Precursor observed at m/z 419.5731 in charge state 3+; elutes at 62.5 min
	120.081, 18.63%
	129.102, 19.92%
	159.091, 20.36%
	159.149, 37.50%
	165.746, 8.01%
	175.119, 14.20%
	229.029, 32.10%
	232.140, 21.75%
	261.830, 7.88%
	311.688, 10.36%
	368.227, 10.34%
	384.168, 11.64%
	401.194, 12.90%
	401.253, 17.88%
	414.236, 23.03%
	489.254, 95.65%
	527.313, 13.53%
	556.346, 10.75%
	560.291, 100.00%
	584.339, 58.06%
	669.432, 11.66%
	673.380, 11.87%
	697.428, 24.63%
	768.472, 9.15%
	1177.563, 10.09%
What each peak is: 175.119 y1 +R | 232.140 y2 +G | 489.254 y4 +AW | 560.291 y5 +A | 673.380 y6 +L | 414.236 b4 | 527.313 b5 +I | 584.339 b6 +G | 697.428 b7 +L | 768.472 b8 +A | 401.194 y3-NH3 | 556.346 a6 | 669.432 a7 | 159.091 immonium W
Best hit: KVADIGLAAWGR
Certainty: very high
Modifications: none
Calculated mass: 1255.7037 Da
Matched intensity: 70%
Bond coverage: 7 of 11
Protein match: Adenosylhomocysteinase (AHCY, P23526)
Residues: 8-19
Protein's organism: Homo sapiens
Precursor neutral mass: 1255.697 Da
Stretches of unproven order: K1-D4, A9-W10

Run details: The sample was sourced from Homo sapiens. Conditions of this sample: material: frontal cortex; clinical group: Alzheimer's disease. Proteolysis was carried out with Lys-N. Spectra were recorded on Orbitrap Eclipse using HCD fragmentation.